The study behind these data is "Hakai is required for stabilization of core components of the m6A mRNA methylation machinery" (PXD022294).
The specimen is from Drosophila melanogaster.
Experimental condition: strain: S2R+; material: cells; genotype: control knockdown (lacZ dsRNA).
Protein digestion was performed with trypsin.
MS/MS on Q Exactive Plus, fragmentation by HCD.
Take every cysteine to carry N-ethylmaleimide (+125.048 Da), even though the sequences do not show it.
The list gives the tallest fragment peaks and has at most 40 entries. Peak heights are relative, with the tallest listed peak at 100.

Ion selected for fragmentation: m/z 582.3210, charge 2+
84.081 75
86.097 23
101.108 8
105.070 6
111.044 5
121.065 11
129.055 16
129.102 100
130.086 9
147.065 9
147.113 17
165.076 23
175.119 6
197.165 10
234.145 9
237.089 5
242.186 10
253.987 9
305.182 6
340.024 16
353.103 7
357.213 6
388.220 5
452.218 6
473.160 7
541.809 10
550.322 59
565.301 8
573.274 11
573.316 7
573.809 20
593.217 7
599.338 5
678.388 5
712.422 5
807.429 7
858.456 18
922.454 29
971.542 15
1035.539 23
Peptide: KLDEIIM[+15.9949]ASK
Assignment confidence: 99%
Close rivals: none close
Modified residues: oxidation on M7
Molecular formula: C50H90N12O17S
Mass error: +0.6 ppm
Cleavages seen: 9 of 9
Precursor neutral mass: 1162.627 Da
Fragment matches:
84.081 75 immonium K-NH3
86.097 23 immonium L/I
101.108 8 a1
105.070 6 ?
111.044 5 ?
121.065 11 ?
129.055 16 ?
129.102 100 y1-H2O
130.086 9 y1-NH3
147.065 9 ?
147.113 17 y1
165.076 23 ?
175.119 6 ?
197.165 10 ?
234.145 9 y2
237.089 5 ?
242.186 10 b2
253.987 9 ?
305.182 6 y3
340.024 16 ?
353.103 7 ?
357.213 6 b3
388.220 5 y4-CH4SO
452.218 6 y4
473.160 7 ?
541.809 10 ?
550.322 59 precursor-CH4SO²⁺
565.301 8 y5
573.274 11 ?
573.316 7 precursor-H2O²⁺
573.809 20 precursor-NH3²⁺
593.217 7 ?
599.338 5 b5
678.388 5 y6
712.422 5 b6
807.429 7 y7
858.456 18 y8-CH4SO
922.454 29 y8
971.542 15 y9-CH4SO
1035.539 23 y9